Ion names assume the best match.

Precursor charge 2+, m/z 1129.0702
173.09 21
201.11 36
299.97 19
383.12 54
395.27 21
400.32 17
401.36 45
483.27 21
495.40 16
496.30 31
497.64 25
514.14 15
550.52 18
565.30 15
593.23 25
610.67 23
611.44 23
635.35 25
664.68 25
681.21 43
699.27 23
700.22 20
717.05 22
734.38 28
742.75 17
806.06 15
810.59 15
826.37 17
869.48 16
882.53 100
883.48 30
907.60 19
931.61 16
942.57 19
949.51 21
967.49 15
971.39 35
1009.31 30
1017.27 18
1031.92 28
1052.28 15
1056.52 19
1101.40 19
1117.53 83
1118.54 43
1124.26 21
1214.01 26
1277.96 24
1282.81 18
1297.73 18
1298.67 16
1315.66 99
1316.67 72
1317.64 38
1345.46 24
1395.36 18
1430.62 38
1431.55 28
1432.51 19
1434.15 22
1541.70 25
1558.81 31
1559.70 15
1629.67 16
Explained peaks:
- a2, 173.09
- b2, 201.11
- b4, 401.36
- b5-H2O, 496.30
- y6, 635.35
- b7, 699.27
- y7, 734.38
- b8-NH3, 810.59
- b9, 942.57
- y10, 949.51
- y12, 1117.53
- y12 isotope, 1118.54
- y14-H2O, 1297.73
- y14, 1315.66
- y14 isotope, 1316.67
- y15, 1430.62
- y15 isotope, 1431.55
- y16-NH3, 1541.70
- y16, 1558.81
- y16 isotope, 1559.70
- y17, 1629.67
Proposed peptide: SLVTLNAQDPTPAGSAVNTASDK
Est. probability: 99%
Mods: none | Formula: C94H157N27O37 | Error: +1.1 ppm | Order taken from the database: S1-L2, V3-T4, L5-N6, P10-T11, P12-A13, G14-A16, N18-K23

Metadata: The sample material stems from Xenopus laevis. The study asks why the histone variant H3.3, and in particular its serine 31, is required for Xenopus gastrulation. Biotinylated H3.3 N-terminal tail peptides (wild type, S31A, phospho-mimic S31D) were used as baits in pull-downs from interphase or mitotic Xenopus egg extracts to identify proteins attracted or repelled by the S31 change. Experimental condition: material: egg extract; extract: biotinylated H3.3 N-terminal tail peptide pull-down, streptavidin beads. Protein cleavage by trypsin. The mass spectrometer used was Orbitrap Fusion, with HCD as the fragmentation method. Low-resolution MS/MS; allow 0.5 m/z on fragment masses.